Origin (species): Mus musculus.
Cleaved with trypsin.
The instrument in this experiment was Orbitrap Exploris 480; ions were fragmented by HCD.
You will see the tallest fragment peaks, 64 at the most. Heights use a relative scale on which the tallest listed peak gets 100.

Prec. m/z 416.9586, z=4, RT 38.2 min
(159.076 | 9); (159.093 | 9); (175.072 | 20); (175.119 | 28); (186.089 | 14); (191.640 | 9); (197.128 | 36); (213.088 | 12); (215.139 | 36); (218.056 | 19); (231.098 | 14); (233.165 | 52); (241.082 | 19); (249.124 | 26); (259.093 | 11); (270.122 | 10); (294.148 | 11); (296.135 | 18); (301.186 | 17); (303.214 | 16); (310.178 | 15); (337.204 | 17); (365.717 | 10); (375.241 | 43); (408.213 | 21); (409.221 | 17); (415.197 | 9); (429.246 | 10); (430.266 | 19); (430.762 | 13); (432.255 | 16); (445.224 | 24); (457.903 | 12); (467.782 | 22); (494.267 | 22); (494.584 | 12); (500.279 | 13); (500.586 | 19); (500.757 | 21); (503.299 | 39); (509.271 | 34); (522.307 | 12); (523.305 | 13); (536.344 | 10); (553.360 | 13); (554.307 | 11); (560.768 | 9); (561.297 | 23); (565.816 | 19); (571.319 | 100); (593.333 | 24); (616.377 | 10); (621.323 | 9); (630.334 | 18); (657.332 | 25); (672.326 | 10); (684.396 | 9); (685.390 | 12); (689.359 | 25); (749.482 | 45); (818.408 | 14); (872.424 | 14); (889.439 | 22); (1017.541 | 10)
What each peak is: 249.12 is a2 | 303.21 is y2 | 415.20 is EER internal | 432.26 is y3 | 445.22 is y7++ | 500.76 is y8-NH3++ | 509.27 is y8++ | 561.30 is y4 | 565.82 is y9++ | 621.32 is y10-H2O++ | 630.33 is y10++ | 672.33 is y5-NH3 | 689.36 is y5 | 818.41 is y6 | 872.42 is y7-NH3 | 889.44 is y7 | 1017.54 is y8
Rank 1: FEEEIKAEQEERK
Reliability: 99%
Modified residues: none; Elemental formula: C71H113N19O27; Calculated mass: 1663.8053 Da; Precursor error: -0.0 ppm; Explained intensity: 25%; Bonds covered: 9 of 12; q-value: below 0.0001; Source protein: EF-hand domain-containing protein D2 (Efhd2, Q9D8Y0); Residues: 207-219; Protein's organism: Mus musculus; Measured neutral mass: 1663.805 Da; Order not fixed by the main ion series: F1-E3, R12-K13